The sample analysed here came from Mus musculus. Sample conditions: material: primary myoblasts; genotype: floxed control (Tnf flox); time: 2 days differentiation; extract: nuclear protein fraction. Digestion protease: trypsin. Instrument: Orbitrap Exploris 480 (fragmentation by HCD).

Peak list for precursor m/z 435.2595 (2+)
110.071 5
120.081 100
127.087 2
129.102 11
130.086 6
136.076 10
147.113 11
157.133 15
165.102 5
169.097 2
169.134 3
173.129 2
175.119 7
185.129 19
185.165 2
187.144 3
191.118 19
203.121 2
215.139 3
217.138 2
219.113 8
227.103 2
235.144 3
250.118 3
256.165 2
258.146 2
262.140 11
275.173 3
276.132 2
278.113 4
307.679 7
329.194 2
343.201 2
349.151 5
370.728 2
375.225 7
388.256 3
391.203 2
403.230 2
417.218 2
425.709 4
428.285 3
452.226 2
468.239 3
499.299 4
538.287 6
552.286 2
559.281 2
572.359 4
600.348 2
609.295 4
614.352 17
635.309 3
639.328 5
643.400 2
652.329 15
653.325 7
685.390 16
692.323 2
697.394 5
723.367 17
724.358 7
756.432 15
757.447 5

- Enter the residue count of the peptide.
  It contains 8 residues.

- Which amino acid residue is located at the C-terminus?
  Lysine [K].

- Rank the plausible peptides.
  IAAPELQK
Match probability: 0.99

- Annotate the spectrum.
  - y1-H2O, 129.10
- y1-NH3, 130.09
- y1, 147.11
- a2, 157.13
- b2, 185.13
- b3, 256.17
- y2-NH3, 258.15
- y2, 275.17
- y5++, 307.68
- y6++, 343.20
- y3, 388.26
- y5, 614.35
- y6, 685.39
- y7, 756.43
Probably mixed in: FANYIDK (2+, m/z 435.72): b2 219.11, y2 262.14, y3 375.23, y4 538.29, y5 652.33, y6 723.37